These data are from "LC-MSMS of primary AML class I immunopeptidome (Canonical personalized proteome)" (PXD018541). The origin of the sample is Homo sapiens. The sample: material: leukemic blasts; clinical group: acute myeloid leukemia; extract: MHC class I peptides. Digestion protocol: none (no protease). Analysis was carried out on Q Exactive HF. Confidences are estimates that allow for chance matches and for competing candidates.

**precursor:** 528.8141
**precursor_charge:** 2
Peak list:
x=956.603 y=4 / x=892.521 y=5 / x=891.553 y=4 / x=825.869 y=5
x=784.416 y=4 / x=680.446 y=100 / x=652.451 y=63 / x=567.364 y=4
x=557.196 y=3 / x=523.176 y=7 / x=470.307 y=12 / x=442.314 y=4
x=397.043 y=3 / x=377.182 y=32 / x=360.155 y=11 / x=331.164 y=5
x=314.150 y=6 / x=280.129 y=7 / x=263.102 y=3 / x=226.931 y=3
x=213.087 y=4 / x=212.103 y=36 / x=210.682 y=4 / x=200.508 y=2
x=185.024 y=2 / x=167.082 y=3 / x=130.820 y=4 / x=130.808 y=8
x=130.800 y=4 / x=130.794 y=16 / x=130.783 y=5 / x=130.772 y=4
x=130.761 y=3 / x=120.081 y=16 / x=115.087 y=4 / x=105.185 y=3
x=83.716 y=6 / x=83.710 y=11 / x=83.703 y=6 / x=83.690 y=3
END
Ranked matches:
#1 RISLPLPNF (99%)
Mods: none
Molecular formula: C50H81N13O12
Calculated monoisotopic mass: 1055.6128 Da
Precursor mass error: +0.8 ppm
Cleavages seen: 5 of 8
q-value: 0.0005
Protein: Vimentin (VIM, P08670)
Protein positions: 410-418
Species: Homo sapiens
Precursor neutral mass: 1055.614 Da
Stretches of unproven order: R1-L4
Peak annotations:
120.081 → imm(F)
212.103 → internal PN
263.102 → y2-NH3
280.129 → y2
360.155 → y3-NH3
377.182 → y3
442.314 → a4
470.307 → b4
567.364 → b5
652.451 → a6
680.446 → b6
891.553 → b8